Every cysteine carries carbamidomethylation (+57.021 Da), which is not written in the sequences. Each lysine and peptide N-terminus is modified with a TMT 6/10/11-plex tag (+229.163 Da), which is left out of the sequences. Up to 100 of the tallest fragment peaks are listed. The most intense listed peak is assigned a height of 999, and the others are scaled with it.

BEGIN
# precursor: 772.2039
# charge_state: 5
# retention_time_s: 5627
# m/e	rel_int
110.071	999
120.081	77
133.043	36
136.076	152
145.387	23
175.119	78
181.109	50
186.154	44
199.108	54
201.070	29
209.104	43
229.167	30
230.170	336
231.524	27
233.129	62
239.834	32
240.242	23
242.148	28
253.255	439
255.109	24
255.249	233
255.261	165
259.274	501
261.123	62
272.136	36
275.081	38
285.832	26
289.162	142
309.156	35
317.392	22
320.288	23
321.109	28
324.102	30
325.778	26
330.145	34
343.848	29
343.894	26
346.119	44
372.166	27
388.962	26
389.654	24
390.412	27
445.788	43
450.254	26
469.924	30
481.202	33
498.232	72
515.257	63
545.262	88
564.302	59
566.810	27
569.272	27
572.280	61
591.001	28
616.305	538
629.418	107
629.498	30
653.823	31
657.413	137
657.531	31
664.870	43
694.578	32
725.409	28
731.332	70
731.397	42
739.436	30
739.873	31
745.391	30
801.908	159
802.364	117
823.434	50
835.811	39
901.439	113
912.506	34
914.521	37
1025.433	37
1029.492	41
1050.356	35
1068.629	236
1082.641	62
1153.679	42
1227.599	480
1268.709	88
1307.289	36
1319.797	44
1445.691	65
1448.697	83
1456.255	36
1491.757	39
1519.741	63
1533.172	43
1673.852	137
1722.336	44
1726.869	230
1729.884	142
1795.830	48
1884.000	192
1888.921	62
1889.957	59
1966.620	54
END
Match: GYNKFPYCNAHYPTTKPTQVADTPENR 0.99
Modifications: only the fixed ones; Chemical formula: C164[13C]12H265N42[15N]3O50S; Theoretical neutral mass: 3855.9611 Da; Matched intensity: 54%; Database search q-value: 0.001; Observed mass: 3855.983 Da; Residues whose order the peaks leave open: G1-Y2, K4-F5, P6-Y7, C8-N9, H11-Y12, P13-K16, P17-T18, P24-E25
Peak assignments: [(110.071, "imm. H"), (616.305, "y5"), (1227.599, "y11"), (230.170, "cleaved tag"), (1068.629, "b5"), (1884.000, "y15"), (801.908, "b9++"), (136.076, "imm. Y"), (289.162, "y2"), (657.413, "PTTK internal"), (1673.852, "b10"), (802.364, "y7"), (901.439, "y8"), (175.119, "y1"), (120.081, "imm. F"), (498.232, "y4-NH3"), (731.332, "y6"), (515.257, "y4"), (261.123, "PY internal"), (233.129, "PY-CO internal"), (564.302, "b3"), (199.108, "PT internal"), (181.109, "AH-CO internal"), (346.119, "CNA internal"), (664.870, "b7++"), (209.104, "AH internal"), (1029.492, "y9"), (275.081, "CN internal"), (133.043, "imm. C(cam)"), (272.136, "y2-NH3"), (324.102, "YC internal"), (372.166, "AHY internal"), (450.254, "b2")]

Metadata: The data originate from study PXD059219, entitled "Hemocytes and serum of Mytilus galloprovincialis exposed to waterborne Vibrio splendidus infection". This sample is of Mytilus galloprovincialis origin. Experimental condition: run type: fraction series; material: hemocytes; tmt mix: 5 control and 5 Vibrio splendidus infected pools; fraction: high pH fraction 7. Protein cleavage by trypsin. Acquisition was done on LTQ Orbitrap Elite.